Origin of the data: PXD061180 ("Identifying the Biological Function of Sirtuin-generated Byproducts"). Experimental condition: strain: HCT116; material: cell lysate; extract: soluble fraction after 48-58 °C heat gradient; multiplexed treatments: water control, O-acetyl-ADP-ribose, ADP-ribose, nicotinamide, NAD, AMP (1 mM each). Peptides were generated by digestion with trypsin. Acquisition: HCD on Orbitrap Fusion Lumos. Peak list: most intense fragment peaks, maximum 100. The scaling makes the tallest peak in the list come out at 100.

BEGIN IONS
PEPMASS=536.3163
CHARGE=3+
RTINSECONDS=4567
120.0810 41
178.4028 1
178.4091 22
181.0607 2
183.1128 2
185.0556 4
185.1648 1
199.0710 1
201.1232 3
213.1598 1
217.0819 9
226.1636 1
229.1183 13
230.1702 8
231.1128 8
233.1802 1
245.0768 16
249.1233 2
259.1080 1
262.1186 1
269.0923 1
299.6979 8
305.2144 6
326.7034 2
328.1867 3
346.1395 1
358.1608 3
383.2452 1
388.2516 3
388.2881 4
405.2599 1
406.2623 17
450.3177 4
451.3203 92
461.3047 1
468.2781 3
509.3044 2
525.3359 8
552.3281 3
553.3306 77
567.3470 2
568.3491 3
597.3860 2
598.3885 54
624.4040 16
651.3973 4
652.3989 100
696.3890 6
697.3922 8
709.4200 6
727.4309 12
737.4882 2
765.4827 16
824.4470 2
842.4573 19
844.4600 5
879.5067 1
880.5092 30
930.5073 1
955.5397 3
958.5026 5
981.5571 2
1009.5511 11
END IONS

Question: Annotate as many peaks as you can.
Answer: y1 at 451.3203; y1 2+ at 226.1636; y2 at 598.3885; y2 2+ at 299.6979; y3 at 727.4309; y4 at 842.4573; y5 at 955.5397; b1 at 406.2623; b2 at 553.3306; b3 at 652.3989; b4 at 765.4827; b5 at 880.5092; b6 at 1009.5511; y3-H2O at 709.4200; y4-H2O at 824.4470; a2 at 525.3359; a3 at 624.4040; a4 at 737.4882; a6 at 981.5571; internal VL-CO at 185.1648; internal LD-CO at 201.1232; internal VL at 213.1598; internal DE-CO at 217.0819; internal LD at 229.1183; internal DE at 245.0768; internal VLD at 328.1867; internal LDE at 358.1608; immonium F at 120.0810; whole tag at 305.2144

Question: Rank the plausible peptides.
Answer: {"(tmtpro)-TFVLDEFK(tmtpro)": "high"}

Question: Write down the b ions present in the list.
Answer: b1, b2, b3, b4, b5 and b6.